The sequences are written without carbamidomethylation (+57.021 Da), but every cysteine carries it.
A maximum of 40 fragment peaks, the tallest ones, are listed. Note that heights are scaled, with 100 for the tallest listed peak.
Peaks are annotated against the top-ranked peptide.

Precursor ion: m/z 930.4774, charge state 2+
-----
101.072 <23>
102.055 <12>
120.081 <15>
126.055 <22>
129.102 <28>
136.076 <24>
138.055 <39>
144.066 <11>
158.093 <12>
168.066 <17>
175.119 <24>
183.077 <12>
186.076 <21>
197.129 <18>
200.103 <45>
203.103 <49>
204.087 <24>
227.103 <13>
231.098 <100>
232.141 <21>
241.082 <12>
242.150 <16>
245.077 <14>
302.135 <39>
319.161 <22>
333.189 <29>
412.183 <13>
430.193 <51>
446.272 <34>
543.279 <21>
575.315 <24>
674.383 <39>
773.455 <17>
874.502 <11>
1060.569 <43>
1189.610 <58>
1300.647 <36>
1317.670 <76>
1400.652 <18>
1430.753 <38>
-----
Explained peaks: 175.119 [y1], 232.141 [y2], 333.189 [y3], 446.272 [y4], 575.315 [y5], 674.383 [y6], 773.455 [y7], 874.502 [y8], 1060.569 [y10], 1189.610 [y11], 1317.670 [y12], 1430.753 [y13], 231.098 [b2], 302.135 [b3], 430.193 [b4], 543.279 [b5], 158.093 [y1-NH3], 1300.647 [y12-NH3], 412.183 [b4-H2O], 203.103 [a2], 200.103 [AQ internal], 242.150 [QI internal], 101.072 [imm. Q], 102.055 [imm. E]
Proposed peptide: TEAQIQEEGTVVELTGR
Chance of being right: 0.99
Molecular formula: C77H130N22O31
Calculated mass: 1858.9272 Da
Taxon: Homo sapiens
Measured neutral mass: 1858.940 Da
Order taken from the database: T1-E2, E8-G9

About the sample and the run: Biological source: Homo sapiens. The study characterizes chondroitin sulfate linkage and heavy-chain cross-linkage region glycopeptides of the inter-alpha-trypsin inhibitor complex (bikunin) from human plasma, urine and cerebrospinal fluid. Tryptic glycopeptides were enriched by strong anion exchange with stepwise NaCl elution, partially depolymerized with chondroitinase ABC, and analyzed by LC-MS/MS under varying HCD conditions, including sodium adduct analysis and beta elimination. Sample details: material: plasma; extract: strong anion exchange eluate, 1.6 M NaCl, chondroitinase ABC; method: Q Exactive, HCD. The data were collected using HCD fragmentation.